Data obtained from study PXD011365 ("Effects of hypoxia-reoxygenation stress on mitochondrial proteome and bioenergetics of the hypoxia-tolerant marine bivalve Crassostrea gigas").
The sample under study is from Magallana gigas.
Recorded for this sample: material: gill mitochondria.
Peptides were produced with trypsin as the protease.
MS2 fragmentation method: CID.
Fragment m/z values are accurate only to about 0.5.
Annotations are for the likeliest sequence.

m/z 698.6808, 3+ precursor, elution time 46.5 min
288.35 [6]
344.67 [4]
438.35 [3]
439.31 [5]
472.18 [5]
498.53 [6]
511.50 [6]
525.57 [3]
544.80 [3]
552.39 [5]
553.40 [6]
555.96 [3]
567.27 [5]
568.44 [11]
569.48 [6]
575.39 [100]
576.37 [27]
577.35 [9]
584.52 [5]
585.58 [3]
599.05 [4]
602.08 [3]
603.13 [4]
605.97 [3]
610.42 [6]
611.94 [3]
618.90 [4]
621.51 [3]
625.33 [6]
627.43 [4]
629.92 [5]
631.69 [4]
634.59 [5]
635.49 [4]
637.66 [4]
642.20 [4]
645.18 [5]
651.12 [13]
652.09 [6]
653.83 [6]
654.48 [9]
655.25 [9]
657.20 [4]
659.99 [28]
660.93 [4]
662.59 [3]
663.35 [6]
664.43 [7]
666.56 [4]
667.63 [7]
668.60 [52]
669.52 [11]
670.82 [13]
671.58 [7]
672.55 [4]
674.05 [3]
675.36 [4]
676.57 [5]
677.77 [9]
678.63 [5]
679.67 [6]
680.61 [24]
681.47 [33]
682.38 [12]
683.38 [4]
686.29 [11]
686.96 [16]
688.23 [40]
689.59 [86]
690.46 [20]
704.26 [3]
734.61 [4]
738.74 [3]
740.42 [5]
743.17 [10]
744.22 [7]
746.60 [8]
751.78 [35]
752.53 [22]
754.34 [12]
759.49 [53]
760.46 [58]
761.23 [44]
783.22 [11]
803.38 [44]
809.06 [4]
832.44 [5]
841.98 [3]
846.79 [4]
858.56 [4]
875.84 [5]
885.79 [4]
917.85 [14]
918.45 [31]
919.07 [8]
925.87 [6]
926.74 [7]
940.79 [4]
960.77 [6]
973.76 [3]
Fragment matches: 575.39 y5+, 688.23 y6+ +L, 759.49 y7+ +A, 858.56 y8+ +V, 670.82 y13++, 783.22 y15++ +SH, 918.45 y18++ +GNV, 655.25 y19+++ +Q, 754.34 b7+, 668.60 b13++, 760.46 b15++ +AL, 576.37 y5+ iso1
Best candidate: MQGNVSHPDVGNVALPGVM(ox)R 98%
Formula: C87H144N28O28S2
Calculated monoisotopic mass: 2093.0146 Da
Backbone bonds with an ion: 8 of 19